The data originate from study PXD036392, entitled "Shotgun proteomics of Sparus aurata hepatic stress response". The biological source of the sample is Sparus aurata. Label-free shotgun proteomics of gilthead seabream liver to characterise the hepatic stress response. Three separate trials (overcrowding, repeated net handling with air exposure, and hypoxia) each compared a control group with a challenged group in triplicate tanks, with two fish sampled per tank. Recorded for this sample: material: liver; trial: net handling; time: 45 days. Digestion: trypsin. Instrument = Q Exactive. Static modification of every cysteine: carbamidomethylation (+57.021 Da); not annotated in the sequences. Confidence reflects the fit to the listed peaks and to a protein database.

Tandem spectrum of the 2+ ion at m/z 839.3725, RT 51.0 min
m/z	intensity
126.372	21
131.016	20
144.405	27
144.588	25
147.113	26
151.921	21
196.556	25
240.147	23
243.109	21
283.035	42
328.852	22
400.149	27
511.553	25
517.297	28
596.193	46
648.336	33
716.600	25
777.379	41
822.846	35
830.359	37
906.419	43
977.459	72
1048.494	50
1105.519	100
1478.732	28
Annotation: 147.113 [y1], 243.109 [internal-NQ], 517.297 [y4], 648.336 [y5], 777.379 [y6], 830.359 [precursor-18^2+], 906.419 [y7], 977.459 [y8], 1048.494 [y9], 1105.519 [y10]
Proposed peptide: QSDNQGAAEEMEQLK (99%)
Modified residues: none | Monoisotopic mass: 1676.7312 Da | Cleavages seen: 8 of 14 | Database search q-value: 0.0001 | Protein: Ribosome binding protein 1a (RRBP1, A0A671YV38) | Protein's organism: Sparus aurata | Precursor neutral mass: 1676.730 Da